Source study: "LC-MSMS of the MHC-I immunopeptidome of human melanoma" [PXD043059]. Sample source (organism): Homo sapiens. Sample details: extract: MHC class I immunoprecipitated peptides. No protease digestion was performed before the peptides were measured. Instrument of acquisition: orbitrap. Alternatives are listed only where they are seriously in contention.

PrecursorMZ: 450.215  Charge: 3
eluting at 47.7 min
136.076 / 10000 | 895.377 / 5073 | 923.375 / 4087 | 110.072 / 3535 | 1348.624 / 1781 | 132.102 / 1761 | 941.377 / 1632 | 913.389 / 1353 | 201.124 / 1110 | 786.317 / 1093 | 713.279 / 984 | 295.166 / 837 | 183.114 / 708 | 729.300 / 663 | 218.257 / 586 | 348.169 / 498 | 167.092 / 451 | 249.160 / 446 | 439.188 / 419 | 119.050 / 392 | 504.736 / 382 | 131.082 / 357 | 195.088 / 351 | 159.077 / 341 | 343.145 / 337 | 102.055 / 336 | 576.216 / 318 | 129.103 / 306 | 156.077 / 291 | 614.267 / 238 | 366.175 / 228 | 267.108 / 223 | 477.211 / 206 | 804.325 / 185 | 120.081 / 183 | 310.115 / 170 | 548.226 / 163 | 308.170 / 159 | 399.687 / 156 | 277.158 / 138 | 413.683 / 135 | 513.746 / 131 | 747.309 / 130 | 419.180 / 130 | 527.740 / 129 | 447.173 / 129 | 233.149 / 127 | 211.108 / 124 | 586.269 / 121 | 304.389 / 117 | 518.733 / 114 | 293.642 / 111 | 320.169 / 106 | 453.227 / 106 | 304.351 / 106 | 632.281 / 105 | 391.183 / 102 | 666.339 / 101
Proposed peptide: EVHEHDGHLYL
Estimated confidence: 99%
Modified residues: none; Elemental formula: C60H85N17O19; Backbone bonds with an ion: 6 of 10; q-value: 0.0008; Species: Homo sapiens
Fragment annotation: a1+ = 102.055 | H immonium = 110.072 | y1+ = 132.102 | Y immonium = 136.076 | int GH-CO = 167.092 | int GH = 195.088 | a2+ = 201.124 | b2-H2O+ = 211.108 | int HE = 267.108 | y2-H2O+ = 277.158 | y2+ = 295.166 | int GHL = 308.170 | int HDG = 310.115 | b3-H2O+ = 348.169 | b3+ = 366.175 | int HDGH = 447.173 | b4-H2O+ = 477.211 | b9-H2O++ = 518.733 | b9++ = 527.740 | b5-H2O+ = 614.267 | b5+ = 632.281 | b6-H2O+ = 729.300 | b6+ = 747.309 | b7-H2O+ = 786.317 | b7+ = 804.325 | b8-H2O+ = 923.375 | p+ = 1348.624